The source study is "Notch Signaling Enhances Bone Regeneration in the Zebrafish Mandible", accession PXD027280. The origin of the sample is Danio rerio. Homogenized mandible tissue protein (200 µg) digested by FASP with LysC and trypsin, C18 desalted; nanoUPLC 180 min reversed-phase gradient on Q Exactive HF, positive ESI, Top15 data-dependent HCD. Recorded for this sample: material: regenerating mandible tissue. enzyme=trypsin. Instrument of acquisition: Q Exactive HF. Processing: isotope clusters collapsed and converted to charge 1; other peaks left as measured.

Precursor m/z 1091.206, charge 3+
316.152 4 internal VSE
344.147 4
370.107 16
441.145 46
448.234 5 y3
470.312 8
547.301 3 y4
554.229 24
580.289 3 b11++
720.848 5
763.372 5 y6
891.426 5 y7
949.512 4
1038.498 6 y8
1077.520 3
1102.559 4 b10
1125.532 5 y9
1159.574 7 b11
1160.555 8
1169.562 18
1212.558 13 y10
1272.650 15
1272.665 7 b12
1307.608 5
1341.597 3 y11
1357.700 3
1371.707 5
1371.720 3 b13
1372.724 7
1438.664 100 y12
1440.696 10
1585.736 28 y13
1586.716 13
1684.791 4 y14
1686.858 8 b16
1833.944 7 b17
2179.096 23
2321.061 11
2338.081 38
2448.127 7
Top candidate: KLSATQAC(cam)ELGLVSEVFPESSFQSEVWSR
Confidence in the match: confident, 99%
Alternative assignments: none in contention
Modifications: carbamidomethylation on C8
Elemental formula: C144H223N37O48S
Share of listed intensity explained: 45%
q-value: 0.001
Source protein: Enoyl-CoA delta isomerase 2 (eci2, A0A8M1N0S4)
Location: 303-331
Species: Danio rerio
Measured neutral mass: 3270.596 Da